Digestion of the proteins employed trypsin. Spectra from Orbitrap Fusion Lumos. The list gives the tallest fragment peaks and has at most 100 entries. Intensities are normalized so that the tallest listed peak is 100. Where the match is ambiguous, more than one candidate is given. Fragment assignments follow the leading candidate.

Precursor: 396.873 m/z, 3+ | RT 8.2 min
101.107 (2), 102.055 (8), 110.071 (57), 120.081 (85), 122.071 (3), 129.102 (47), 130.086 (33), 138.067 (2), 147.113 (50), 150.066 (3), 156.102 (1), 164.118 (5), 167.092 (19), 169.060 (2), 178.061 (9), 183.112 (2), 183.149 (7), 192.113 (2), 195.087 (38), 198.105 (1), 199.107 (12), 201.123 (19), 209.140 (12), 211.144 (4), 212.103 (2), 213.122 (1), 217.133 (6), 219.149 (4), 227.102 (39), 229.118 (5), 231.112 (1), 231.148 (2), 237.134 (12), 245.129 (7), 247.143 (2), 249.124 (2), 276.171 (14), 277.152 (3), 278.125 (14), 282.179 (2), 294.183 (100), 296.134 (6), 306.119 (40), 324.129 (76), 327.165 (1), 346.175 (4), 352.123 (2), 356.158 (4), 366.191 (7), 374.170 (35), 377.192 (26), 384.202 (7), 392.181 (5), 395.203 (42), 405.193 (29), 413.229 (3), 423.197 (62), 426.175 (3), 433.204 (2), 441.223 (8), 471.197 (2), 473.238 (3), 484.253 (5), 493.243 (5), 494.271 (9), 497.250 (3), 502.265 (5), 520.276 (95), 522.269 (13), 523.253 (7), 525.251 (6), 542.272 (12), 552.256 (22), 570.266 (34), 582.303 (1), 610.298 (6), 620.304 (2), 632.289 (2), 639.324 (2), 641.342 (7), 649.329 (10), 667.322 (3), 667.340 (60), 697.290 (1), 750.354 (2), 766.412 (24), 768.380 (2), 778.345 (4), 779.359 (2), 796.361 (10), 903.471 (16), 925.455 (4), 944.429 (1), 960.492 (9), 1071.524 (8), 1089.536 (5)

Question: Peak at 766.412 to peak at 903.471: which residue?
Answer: With a residue mass of 137.059, histidine (H) matches the gap of 137.059.

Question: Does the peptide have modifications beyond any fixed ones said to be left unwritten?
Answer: No, none.

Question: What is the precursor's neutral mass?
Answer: 1187.597 Da. Working: subtract the proton mass 1.00728 from the m/z, then multiply by 3.

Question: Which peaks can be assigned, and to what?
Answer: 147.113 (y1+), 294.183 (y2+), 520.276 (y4+), 667.340 (y5+), 766.412 (y6+), 903.471 (y7+), 960.492 (y8+), 1089.536 (y9+), 229.118 (b2+), 423.197 (b4+), 212.103 (b4++), 522.269 (b5+), 129.102 (y1-H2O+), 130.086 (y1-NH3+), 276.171 (y2-H2O+), 277.152 (y2-NH3+), 502.265 (y4-H2O+), 649.329 (y5-H2O+), 1071.524 (y9-H2O+), 201.123 (a2+), 395.203 (a4+), 494.271 (a5+), 167.092 (int GH-CO), 195.087 (int GH), 199.107 (int PE-CO), 209.140 (int HV-CO), 217.133 (int FP-CO), 219.149 (int VF-CO), 227.102 (int PE), 237.134 (int HV), 245.129 (int FP), 247.143 (int VF), 306.119 (int EGH-H2O), 324.129 (int EGH), 356.158 (int FPE-H2O), 374.170 (int FPE), 384.202 (int HVF), 441.223 (int GHVF), 473.238 (int VFPE), 101.107 (immonium K), 102.055 (immonium E), 110.071 (immonium H), 120.081 (immonium F)

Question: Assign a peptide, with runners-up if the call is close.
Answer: VEGHVFPEFK (secure, 99%)

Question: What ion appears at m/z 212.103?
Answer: Peak at m/z 212.103, assigned b4++: the first 4 residues (VEGH), charge 2+.

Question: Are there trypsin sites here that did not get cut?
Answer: Missed cleavages: none.